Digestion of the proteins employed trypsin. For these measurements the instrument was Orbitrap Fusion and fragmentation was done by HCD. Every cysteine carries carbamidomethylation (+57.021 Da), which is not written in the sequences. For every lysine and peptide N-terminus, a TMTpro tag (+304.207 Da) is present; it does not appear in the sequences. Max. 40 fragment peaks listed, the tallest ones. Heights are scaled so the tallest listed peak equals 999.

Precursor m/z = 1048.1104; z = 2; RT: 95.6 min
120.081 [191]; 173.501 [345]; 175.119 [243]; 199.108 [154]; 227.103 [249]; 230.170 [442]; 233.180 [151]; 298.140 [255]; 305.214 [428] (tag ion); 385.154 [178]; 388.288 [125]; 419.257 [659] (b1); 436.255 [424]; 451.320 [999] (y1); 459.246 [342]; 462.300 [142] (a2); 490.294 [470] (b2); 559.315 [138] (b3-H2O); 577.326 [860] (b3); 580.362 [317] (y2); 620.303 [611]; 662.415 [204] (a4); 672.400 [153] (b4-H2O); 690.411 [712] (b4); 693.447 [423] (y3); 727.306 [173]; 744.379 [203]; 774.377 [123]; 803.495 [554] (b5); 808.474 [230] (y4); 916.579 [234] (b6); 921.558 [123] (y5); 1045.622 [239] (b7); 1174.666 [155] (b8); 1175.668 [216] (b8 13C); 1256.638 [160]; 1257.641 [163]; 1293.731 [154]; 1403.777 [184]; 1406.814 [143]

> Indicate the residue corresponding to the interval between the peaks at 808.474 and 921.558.
The step is 113.084; leucine or isoleucine (L/I) has residue mass 113.084 and matches it.

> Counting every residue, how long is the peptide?
It has 13 residues.

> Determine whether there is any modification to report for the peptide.
Negative.

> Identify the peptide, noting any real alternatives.
NASILLEELDLEK
Confidence: 0.99
Likely interfering peptide: M(ox)CDPGM(ox)TAFEPEALGNLVEGLDFHR [z=3] - y1 175.119, y3 459.246, b3 727.306, y6 744.379, y11 1256.638